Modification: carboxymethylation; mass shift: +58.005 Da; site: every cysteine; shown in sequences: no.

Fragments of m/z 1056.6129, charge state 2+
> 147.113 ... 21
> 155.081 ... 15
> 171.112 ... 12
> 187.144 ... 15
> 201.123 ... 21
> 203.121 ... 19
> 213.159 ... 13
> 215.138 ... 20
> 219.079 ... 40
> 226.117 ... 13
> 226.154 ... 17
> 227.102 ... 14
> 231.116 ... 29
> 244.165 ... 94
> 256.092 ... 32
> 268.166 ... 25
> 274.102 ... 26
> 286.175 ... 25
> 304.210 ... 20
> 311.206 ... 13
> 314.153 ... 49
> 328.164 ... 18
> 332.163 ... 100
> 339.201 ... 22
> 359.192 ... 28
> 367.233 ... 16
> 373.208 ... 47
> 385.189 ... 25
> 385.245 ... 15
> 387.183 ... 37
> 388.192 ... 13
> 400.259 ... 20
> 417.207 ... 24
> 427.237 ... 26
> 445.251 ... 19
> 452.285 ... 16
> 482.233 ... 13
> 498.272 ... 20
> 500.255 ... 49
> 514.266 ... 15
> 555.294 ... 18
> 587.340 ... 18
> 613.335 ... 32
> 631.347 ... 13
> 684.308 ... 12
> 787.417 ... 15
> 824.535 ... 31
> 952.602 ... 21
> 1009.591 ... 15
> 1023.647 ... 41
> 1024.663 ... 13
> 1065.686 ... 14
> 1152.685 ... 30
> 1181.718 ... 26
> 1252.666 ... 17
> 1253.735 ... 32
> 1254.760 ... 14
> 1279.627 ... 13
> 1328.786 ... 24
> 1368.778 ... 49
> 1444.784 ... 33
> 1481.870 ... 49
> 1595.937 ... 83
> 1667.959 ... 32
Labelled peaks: 219.079 (b2+); 226.117 (int PAG); 314.153 (b3-H2O+); 332.163 (b3+); 339.201 (int PAGL); 427.237 (b4-H2O+); 445.251 (b4+); 452.285 (int PAGLI); 514.266 (b5-H2O+); 613.335 (b6-H2O+); 631.347 (b6+); 824.535 (y8+); 952.602 (y9+); 1065.686 (y10+); 1253.735 (y12+); 1368.778 (y13+); 1444.784 (b13+); 1481.870 (y14+); 1667.959 (y16+)
Possible sequences:
  SMILSVLDTSLQRPAGLIVV: 0.99
PTMs: none; Elemental formula: C94H166N24O28S; Monoisotopic mass: 2111.2024 Da; Intensity explained: 36%; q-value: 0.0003; Termini: one end was not made by the enzyme

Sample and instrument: Organisms in this study: Callithrix jacchus and Mus musculus. The sample: health: normal; time: adult; extract: postsynaptic density fraction. The digestion used trypsin. How were the spectra acquired? On Q Exactive HF-X, using HCD.